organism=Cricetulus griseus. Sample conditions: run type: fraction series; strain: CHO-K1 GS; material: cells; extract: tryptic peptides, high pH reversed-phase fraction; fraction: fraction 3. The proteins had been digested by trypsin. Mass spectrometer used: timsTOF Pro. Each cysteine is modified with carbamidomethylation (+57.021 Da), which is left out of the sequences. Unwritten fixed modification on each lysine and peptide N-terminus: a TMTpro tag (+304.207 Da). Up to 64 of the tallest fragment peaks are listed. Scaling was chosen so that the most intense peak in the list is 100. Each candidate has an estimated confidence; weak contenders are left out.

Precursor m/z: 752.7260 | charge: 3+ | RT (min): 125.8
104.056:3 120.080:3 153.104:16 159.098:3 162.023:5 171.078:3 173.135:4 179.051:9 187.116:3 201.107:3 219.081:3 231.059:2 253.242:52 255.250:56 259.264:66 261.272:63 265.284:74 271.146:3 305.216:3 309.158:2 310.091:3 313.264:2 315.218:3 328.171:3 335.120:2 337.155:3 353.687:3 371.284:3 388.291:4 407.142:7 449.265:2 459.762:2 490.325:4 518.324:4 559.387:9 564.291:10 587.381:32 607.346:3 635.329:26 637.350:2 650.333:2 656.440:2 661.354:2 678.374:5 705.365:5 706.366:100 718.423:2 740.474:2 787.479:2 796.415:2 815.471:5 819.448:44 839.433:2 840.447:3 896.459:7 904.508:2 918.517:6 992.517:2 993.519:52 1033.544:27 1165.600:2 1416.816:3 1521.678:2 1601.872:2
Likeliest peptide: SGDAAIVDMVPGKPMC
Estimated confidence: near certain, 99%
Other contenders: -
Modifications: only the fixed ones
Molecular formula: C84[13C]14H164N20[15N]4O29S3
Backbone bonds with an ion: 13 of 15
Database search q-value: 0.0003
Cleavage: one end was not made by the enzyme
Order not fixed by the main ion series: S1-G2, M9-V10
Peak assignments:
104.056 3 unknown
120.080 3 unknown
153.104 16 unknown
159.098 3 unknown
162.023 5 unknown
171.078 3 unknown
173.135 4 unknown
179.051 9 y1
187.116 3 unknown
201.107 3 unknown
219.081 3 unknown
231.059 2 unknown
253.242 52 unknown
255.250 56 unknown
259.264 66 unknown
261.272 63 unknown
265.284 74 unknown
271.146 3 unknown
305.216 3 unknown
309.158 2 unknown
310.091 3 y2
313.264 2 unknown
315.218 3 unknown
328.171 3 unknown
335.120 2 unknown
337.155 3 unknown
353.687 3 unknown
371.284 3 unknown
388.291 4 unknown
407.142 7 y3
449.265 2 b2
459.762 2 unknown
490.325 4 unknown
518.324 4 unknown
559.387 9 unknown
564.291 10 b3
587.381 32 int PGK
607.346 3 unknown
635.329 26 b4
637.350 2 unknown
650.333 2 unknown
656.440 2 unknown
661.354 2 unknown
678.374 5 a5
705.365 5 unknown
706.366 100 b5
718.423 2 int GKPM
740.474 2 unknown
787.479 2 unknown
796.415 2 unknown
815.471 5 int PGKPM
819.448 44 b6
839.433 2 y4
840.447 3 unknown
896.459 7 y5
904.508 2 unknown
918.517 6 b7
992.517 2 unknown
993.519 52 y6
1033.544 27 b8
1165.600 2 unknown
1416.816 3 unknown
1521.678 2 unknown
1601.872 2 unknown